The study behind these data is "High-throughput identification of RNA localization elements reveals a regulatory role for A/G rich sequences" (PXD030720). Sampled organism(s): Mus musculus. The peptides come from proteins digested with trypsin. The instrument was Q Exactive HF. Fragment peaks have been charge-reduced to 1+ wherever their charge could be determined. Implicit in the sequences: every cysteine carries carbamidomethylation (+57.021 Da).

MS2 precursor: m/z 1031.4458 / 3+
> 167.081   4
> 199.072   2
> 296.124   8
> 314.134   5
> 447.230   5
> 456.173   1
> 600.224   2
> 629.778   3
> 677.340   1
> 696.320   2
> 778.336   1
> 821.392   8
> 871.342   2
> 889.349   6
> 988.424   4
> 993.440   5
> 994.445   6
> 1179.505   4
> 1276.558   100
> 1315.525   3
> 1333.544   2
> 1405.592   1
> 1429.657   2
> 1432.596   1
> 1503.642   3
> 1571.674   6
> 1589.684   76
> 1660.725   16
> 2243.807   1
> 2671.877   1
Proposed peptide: SDGTQEAAEVESEVAPSEPGEGDGSMVNASR
Assignment confidence: 0.90
Chemical formula: C122H194N36O56S | Calculated mass: 3091.3160 Da | Error: -0.1 ppm | Matched intensity: 93% | Protein: Isoform 3 of ATP-dependent RNA helicase DHX30 (Dhx30, Q99PU8-3) | Protein's organism: Mus musculus | Neutral mass: 3091.316 Da | Stretches of unproven order: S1-E9, E11-E13, P16-S17, G20-E21, G22-D23, G24-S25, M26-V27, N28-R31
Peak identities: 447.230 -> y4, 677.340 -> y6, 821.392 -> y8, 993.440 -> y10, 1179.505 -> y12, 1276.558 -> y13, 1405.592 -> y14, 1589.684 -> y16, 1660.725 -> y17, 889.349 -> b9, 988.424 -> b10, 1333.544 -> b13, 1432.596 -> b14, 1503.642 -> b15, 629.778 -> y13-H2O 2+, 1571.674 -> y16-H2O, 600.224 -> b6-H2O, 871.342 -> b9-H2O, 1315.525 -> b13-H2O, 296.124 -> PSE-H2O internal, 314.134 -> PSE internal, 456.173 -> PGEGD internal